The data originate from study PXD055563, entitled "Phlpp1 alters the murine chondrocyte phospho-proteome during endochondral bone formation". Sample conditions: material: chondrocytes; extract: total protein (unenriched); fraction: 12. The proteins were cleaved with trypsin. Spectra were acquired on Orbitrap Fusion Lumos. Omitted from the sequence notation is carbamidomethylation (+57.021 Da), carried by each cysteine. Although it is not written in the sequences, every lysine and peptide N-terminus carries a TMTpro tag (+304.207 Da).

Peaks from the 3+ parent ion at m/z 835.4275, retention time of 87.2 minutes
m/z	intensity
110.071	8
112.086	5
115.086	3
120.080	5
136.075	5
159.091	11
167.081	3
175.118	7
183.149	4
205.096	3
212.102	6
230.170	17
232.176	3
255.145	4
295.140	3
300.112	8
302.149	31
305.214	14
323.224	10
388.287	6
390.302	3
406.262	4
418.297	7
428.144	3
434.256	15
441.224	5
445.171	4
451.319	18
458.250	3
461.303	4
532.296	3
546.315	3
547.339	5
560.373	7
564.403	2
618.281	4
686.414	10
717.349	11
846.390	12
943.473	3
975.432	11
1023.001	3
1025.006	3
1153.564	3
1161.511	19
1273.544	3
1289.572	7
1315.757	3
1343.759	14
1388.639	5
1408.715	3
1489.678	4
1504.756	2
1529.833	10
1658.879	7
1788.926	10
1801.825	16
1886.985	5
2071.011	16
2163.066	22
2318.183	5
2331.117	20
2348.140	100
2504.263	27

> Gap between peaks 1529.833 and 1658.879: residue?
Observed difference: 129.046. Matching residue: glutamate (E). Residue mass: 129.043.

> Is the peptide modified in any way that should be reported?
No.

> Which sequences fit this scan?
EIRPNTTVQWEEVCRPW, confident

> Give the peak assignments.
y2: 302.15
precursor: 2504.26
y8: 1161.51
y14: 1801.83
y16: 2071.01
b1: 434.26
whole tag: 305.21
b9: 1343.76
y6: 846.39
y7: 975.43
imm W: 159.09
y5: 717.35
b3-NH3: 686.41
b10: 1529.83
b11: 1658.88
y9: 1289.57
y3-NH3: 441.22
b2: 547.34
b13: 1886.99
y10: 1388.64
imm R-NH3: 112.09
int(WEE): 445.17
y4: 618.28
y11: 1489.68
a1: 406.26
y3: 458.25
y1: 205.10
a9: 1315.76

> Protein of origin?
Coagulation factor XIII A chain (F13a1, Q8BH61), residues 683 to 699.

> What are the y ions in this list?
y1, y2, y3, y4, y5, y6, y7, y8, y9, y10, y11, y14 and y16.

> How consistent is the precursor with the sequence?
Error in ppm: +0.2 (calculated m/z 835.4274).